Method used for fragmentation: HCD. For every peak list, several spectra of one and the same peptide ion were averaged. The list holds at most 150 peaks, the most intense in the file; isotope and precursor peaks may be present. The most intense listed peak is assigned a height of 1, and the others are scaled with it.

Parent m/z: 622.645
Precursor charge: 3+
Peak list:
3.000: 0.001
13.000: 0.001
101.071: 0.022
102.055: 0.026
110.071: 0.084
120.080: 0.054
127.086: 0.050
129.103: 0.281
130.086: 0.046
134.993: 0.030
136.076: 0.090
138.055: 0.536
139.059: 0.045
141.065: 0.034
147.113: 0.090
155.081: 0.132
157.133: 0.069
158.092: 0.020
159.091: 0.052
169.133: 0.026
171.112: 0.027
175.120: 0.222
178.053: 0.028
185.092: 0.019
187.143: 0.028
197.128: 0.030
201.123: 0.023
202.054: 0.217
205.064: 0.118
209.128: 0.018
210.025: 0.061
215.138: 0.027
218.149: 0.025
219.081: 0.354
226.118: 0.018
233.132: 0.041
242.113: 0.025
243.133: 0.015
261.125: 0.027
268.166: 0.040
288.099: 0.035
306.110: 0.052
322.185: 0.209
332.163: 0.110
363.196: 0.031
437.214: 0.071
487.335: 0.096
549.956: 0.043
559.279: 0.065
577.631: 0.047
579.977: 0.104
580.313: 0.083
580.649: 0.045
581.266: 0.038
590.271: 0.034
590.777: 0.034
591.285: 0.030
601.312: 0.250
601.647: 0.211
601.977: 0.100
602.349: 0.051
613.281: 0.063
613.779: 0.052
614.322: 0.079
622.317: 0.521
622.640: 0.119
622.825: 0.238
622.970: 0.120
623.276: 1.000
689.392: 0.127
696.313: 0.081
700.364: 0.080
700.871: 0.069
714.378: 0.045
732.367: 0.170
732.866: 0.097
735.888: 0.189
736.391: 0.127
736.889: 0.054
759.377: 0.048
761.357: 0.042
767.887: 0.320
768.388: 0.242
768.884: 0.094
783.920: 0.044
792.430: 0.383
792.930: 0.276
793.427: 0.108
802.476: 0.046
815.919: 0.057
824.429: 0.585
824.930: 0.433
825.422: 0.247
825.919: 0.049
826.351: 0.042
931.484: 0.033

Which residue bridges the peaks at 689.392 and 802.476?
Delta = 113.084; match: leucine or isoleucine (L/I) (residue mass 113.084).

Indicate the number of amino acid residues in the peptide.
A total of 16 residues.

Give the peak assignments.
ion	m/z
y1 +R	175.12
y4 +ALK	487.34
y6 +SD	689.39
y7 +L	802.48
y12^2	732.37
y13^2 +A	767.89
y14^2 +L	824.43
y14^3	549.96
b2 +AM[+15.9949]	219.08
b3 +L	332.16
y1-17	158.09
y12-64^2	700.36
y13-64^2	735.89
y13-17^2	759.38
y14-64^2	792.43
y14-17^2	815.92
b2-64	155.08
b3-64	268.17
p-64^3	601.31
p^3	622.64
imm. E	102.06
p-64^3+i	601.65
p-64^3+2i	601.98
p^3+i	622.97
y12-64^2+i	700.87
y12^2+i	732.87
y13-64^2+i	736.39
y13-64^2+2i	736.89
y13^2+i	768.39
y13^2+2i	768.88
y14-64^2+i	792.93
y14-64^2+2i	793.43
y14^2+i	824.93
y14^2+2i	825.42
y14^2+3i	825.92

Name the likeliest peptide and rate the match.
  AM[+15.9949]LANM[+15.9949]RDELSDALKR	0.99